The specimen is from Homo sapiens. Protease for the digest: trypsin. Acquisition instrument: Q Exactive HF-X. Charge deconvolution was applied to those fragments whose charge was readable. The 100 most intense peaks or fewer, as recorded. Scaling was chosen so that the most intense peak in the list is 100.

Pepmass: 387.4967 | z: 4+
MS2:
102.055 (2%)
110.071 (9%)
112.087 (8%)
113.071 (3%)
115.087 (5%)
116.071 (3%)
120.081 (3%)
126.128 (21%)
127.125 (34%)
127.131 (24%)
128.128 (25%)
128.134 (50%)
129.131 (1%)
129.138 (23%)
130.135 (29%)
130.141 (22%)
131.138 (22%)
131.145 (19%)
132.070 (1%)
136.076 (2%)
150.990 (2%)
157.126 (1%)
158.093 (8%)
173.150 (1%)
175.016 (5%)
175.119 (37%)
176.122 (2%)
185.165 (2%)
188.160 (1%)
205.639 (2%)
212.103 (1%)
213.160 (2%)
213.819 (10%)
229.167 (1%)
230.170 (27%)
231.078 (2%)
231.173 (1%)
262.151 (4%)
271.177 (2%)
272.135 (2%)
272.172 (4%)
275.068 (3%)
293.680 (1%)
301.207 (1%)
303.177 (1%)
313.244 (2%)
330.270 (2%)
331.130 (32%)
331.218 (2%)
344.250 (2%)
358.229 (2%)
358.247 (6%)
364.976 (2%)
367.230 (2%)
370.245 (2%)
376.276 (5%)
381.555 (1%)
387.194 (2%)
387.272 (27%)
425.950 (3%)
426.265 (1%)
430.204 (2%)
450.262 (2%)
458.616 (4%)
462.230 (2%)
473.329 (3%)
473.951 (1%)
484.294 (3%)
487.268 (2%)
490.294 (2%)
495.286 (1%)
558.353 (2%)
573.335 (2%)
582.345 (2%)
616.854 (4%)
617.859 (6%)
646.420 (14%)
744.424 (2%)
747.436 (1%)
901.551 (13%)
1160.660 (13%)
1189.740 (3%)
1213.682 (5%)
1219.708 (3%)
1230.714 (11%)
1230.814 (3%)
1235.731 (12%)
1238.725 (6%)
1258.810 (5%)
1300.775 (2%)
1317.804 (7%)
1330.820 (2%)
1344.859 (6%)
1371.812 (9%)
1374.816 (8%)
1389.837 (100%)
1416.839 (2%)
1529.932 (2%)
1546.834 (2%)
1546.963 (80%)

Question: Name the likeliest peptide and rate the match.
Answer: (+229.16)-QK(+229.16)ADK(+229.16)NR
Estimated probability: 95%

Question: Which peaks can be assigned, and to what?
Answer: Imm-R-NH3 112.087, reporter ion 126.128, reporter ion 127.125, reporter ion 127.131, reporter ion 128.128, reporter ion 128.134, reporter ion 129.131, reporter ion 129.138, reporter ion 130.135, reporter ion 130.141, reporter ion 131.138, reporter ion 131.145, y1-NH3+ 158.093, y1+ 175.119, y1+ iso1 176.122, whole tag 230.170, whole tag iso1 231.173, y2-NH3+ 272.135, b1+ 358.229, b2++ 358.247, y3+ 646.420, y4-NH3+ 744.424, b4+ 901.551, y6+ 1189.740, a5+ 1230.814, b5+ 1258.810, precursor+ 1546.963

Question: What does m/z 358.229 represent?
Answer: Identity of m/z 358.229: b1+ - the first residue (Q), charge 1+.

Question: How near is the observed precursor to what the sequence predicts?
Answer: Error in ppm: +1.1 (calculated m/z 387.4963).